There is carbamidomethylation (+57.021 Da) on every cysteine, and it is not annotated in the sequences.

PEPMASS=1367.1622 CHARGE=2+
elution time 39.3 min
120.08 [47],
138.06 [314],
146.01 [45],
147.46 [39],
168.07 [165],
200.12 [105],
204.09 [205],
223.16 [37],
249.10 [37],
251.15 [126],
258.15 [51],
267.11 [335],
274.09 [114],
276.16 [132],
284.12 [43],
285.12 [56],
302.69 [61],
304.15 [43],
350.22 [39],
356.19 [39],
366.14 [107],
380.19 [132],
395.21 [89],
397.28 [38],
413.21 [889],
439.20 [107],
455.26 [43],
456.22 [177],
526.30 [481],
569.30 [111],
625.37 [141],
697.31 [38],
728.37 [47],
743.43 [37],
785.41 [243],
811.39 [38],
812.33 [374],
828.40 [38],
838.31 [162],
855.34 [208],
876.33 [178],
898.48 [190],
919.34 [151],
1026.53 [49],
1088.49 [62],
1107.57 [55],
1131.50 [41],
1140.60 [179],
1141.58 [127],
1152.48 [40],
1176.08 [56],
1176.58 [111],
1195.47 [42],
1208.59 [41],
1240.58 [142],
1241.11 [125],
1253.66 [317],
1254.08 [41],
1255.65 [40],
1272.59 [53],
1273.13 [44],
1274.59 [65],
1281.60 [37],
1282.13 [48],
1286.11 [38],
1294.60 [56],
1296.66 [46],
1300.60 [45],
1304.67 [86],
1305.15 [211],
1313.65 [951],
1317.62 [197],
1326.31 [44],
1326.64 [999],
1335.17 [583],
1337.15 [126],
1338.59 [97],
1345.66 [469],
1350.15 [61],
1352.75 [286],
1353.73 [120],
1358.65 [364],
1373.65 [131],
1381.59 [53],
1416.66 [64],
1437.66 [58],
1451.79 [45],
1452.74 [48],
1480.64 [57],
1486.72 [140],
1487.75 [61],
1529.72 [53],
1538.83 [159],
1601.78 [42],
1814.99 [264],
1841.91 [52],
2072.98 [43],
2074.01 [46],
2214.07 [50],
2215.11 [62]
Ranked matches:
1) (+43.01)-RM(+15.99)PCAEDYLSVVLNQLCVLHEK - 0.75
2) (+43.01)-RMP(+15.99)CAEDYLSVVLNQLCVLHEK - 0.10
Protein's organism: Homo sapiens
Observed mass: 2732.310 Da
Peak identities (first sequence):
mz,ion
276.16,y_2+
413.21,y_3+
526.30,y_4+
625.37,y_5+
785.41,y_6+
898.48,y_7+
1026.53,y_8+
1140.60,y_9+
1253.66,y_10+
1352.75,y_11+
1451.79,y_12+
1538.83,y_13+
1814.99,y_15+
200.12,b_1+
919.34,b_7+
1195.47,b_9+
1381.59,b_11+
1480.64,b_12+
258.15,y_2-H2O+
395.21,y_3-H2O+
855.34,b_7-CH4SO+
1416.66,b_12-CH4SO+
1335.17,precursor-CH4SO++
1358.65,precursor-NH3++
350.22,internal VLH
356.19,internal LNQ
380.19,internal LHE
455.26,internal VLNQ

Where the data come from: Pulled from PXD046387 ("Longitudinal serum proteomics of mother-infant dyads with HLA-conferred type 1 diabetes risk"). The sample is from Homo sapiens. Serum diluted in 8 M urea, reduced (DTT), alkylated (IAA), trypsin digested, SepPak desalted; 500 ng on EASY-nLC 1200 with 40 cm C18 column, Q Exactive HF, data-dependent top-15 HCD. Sample conditions: material: serum; clinical group: HLA-conferred type 1 diabetes risk. For digestion, trypsin was used. Fragmentation was carried out by HCD, with Q Exactive HF as the instrument.